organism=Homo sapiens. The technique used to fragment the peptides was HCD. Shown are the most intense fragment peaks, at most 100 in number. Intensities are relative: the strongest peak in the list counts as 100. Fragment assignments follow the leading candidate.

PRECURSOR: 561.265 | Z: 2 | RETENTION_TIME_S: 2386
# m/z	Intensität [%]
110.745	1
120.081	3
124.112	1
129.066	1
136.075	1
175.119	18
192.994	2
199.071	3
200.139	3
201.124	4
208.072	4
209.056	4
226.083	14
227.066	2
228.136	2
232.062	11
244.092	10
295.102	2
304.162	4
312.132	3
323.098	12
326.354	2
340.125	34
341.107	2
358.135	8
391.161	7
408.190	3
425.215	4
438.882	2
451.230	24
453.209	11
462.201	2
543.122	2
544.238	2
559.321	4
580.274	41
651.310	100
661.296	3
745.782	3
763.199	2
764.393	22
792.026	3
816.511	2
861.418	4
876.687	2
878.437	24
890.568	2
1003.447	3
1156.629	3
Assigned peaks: y1 at 175.119; y2 at 304.162; y3 at 451.230; y4 at 580.274; y5 at 651.310; y6 at 764.393; y7 at 878.437; b2 at 244.092; b3 at 358.135; y7-NH3 at 861.418; b2-H2O at 226.083; b2-NH3 at 227.066; b3-H2O at 340.125; b3-NH3 at 341.107; b4-H2O at 453.209; NL-CO internal at 200.139; NL internal at 228.136; F immonium at 120.081
Ranking: {"ENNLAEFER": 0.99}
Modifications: none
Formula: C47H72N14O18
Share of listed intensity explained: 76%
Backbone bonds with an ion: 7 of 8
Organism: Homo sapiens